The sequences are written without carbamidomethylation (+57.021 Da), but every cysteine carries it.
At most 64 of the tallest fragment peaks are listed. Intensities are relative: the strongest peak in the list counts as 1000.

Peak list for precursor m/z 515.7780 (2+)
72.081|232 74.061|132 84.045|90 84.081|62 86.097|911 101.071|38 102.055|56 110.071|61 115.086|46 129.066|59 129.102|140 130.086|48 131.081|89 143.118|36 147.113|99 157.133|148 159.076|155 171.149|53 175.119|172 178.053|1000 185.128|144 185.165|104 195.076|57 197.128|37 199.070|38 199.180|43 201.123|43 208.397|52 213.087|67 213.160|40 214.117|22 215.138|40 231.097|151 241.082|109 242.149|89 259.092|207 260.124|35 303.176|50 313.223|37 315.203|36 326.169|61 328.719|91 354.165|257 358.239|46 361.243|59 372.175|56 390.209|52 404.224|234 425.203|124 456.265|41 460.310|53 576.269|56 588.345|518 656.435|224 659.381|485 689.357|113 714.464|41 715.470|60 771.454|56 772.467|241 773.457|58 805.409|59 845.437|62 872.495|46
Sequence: EELAAITQR
Estimated probability: 0.99
Other contenders: -
Elemental formula: C43H75N13O16; Explained intensity: 52%; Backbone bonds with an ion: 6 of 8; Neutral mass: 1029.541 Da; Residues whose order the peaks leave open: A5-I6
Annotation:
74.061 immonium T
84.045 immonium E-H2O
86.097 immonium L/I
101.071 immonium Q
102.055 a_1
157.133 internal-LA-CO
175.119 y_1
185.128 internal-LA
197.128 internal-IT-H2O
215.138 internal-IT
231.097 a_2
241.082 b_2-H2O
259.092 b_2
303.176 y_2
354.165 b_3-H2O
372.175 b_3
404.224 y_3
425.203 b_4-H2O
588.345 y_5
659.381 y_6
772.467 y_7
Probably co-isolated: TGTDPVVTLK (2+), giving y_1 147.113, b_2 159.076, b_3 260.124, y_3 361.243, y_4 460.310, y_6 656.435, y_7 771.454

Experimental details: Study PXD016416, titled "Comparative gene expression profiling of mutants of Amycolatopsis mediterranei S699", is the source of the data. The analysed material came from Amycolatopsis mediterranei S699. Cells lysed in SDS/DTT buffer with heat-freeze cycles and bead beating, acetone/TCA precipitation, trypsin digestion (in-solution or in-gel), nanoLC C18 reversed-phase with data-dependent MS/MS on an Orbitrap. Conditions of this sample: material: cells. Digest: trypsin. Instrument = Q Exactive.